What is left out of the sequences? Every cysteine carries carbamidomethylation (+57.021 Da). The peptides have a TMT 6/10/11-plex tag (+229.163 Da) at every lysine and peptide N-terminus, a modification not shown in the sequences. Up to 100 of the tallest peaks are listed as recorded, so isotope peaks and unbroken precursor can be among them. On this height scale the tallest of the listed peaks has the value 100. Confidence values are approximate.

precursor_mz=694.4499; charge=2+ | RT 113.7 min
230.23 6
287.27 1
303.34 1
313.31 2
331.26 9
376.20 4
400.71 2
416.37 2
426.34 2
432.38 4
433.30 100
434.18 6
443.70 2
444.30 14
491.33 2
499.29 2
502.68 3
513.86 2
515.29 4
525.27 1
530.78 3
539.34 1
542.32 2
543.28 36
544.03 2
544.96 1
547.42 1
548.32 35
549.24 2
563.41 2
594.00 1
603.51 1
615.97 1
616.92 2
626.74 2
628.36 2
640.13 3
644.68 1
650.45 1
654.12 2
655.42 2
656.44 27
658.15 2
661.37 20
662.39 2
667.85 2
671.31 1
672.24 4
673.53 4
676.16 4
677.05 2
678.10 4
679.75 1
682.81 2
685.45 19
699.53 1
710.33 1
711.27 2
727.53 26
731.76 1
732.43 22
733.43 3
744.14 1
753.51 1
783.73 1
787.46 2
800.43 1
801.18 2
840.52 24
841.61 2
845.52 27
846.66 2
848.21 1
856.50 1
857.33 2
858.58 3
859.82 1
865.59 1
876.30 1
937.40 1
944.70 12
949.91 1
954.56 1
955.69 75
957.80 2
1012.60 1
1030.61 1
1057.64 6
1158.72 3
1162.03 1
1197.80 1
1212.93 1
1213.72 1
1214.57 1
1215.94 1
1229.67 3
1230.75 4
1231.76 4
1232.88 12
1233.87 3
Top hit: TLVIALN[Deamidated]GK
Confidence: 0.99
Calculated mass: 1386.8852 Da; Precursor mass error: +0.0 ppm; Bond coverage: 8 of 8; Protein's organism: Paratrimastix pyriformis; Order taken from the database: none
Assigned peaks: y2 433.30; b7 955.69; b3 543.28; y3 548.32; b4 656.44; y6 845.52; b5 727.53; b6 840.52; y5 732.43; y4 661.37; parent-H2O++ 685.45; b2 444.30; y7 944.70; b1 331.26; y8 1057.64; y2 iso1 434.18; y1 376.20; a3 515.29; y5 iso1 733.43; y6 iso1 846.66; y4 iso1 662.39; y3 iso1 549.24; b6 iso1 841.61

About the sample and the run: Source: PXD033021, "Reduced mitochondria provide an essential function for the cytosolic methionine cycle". Organism: Paratrimastix pyriformis. Recorded for this sample: material: cells; tmt channels: differential centrifugation subcellular fractions (LOPIT). Peptides were produced with trypsin as the protease. The measurements used Orbitrap Fusion as the mass spectrometer and CID for fragmentation. Fragment masses are of low resolution, good to about 0.5 m/z.